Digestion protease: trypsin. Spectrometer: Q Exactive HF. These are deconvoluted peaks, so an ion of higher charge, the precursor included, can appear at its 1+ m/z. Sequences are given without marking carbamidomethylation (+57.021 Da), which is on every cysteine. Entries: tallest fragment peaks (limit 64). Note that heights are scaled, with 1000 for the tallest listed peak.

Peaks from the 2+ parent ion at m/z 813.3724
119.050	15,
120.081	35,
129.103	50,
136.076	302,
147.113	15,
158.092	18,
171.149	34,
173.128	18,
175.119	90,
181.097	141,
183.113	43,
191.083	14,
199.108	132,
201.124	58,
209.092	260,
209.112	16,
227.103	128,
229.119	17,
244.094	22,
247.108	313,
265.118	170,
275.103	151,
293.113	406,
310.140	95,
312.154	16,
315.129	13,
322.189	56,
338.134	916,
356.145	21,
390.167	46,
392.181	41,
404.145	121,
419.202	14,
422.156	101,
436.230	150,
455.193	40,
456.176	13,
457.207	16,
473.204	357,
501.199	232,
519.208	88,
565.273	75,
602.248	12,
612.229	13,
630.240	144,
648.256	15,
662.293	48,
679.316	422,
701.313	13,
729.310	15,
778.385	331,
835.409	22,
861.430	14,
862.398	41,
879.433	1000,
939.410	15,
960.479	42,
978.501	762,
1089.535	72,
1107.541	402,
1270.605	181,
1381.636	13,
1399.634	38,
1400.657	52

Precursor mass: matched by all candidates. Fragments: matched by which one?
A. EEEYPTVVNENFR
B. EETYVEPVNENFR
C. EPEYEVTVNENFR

C

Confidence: 99%
Peak labels: [(175.119, "y1 +R"), (322.189, "y2 +F"), (436.230, "y3 +N"), (565.273, "y4 +E"), (679.316, "y5 +N"), (778.385, "y6 +V"), (879.433, "y7 +T"), (978.501, "y8 +V"), (1107.541, "y9 +E"), (1270.605, "y10 +Y"), (227.103, "b2 +EP"), (356.145, "b3 +E"), (519.208, "b4 +Y"), (648.256, "b5 +E"), (158.092, "y1-NH3"), (419.202, "y3-NH3"), (662.293, "y5-NH3"), (862.398, "y7-NH3"), (1089.535, "y9-H2O"), (1381.636, "y11-H2O"), (209.092, "b2-H2O"), (338.134, "b3-H2O"), (501.199, "b4-H2O"), (630.240, "b5-H2O"), (729.310, "b6-H2O"), (199.108, "a2"), (173.128, "int(VT-CO)"), (183.113, "int(VT-H2O)"), (201.124, "int(VT)"), (229.119, "int(EV)"), (244.094, "int(NE)"), (265.118, "int(EY-CO)"), (275.103, "int(EY-H2O)"), (293.113, "int(EY)"), (390.167, "int(PEY)"), (392.181, "int(YEV)"), (404.145, "int(EYE-H2O)"), (422.156, "int(EYE)"), (457.207, "int(VNEN)"), (120.081, "imm. F"), (136.076, "imm. Y")]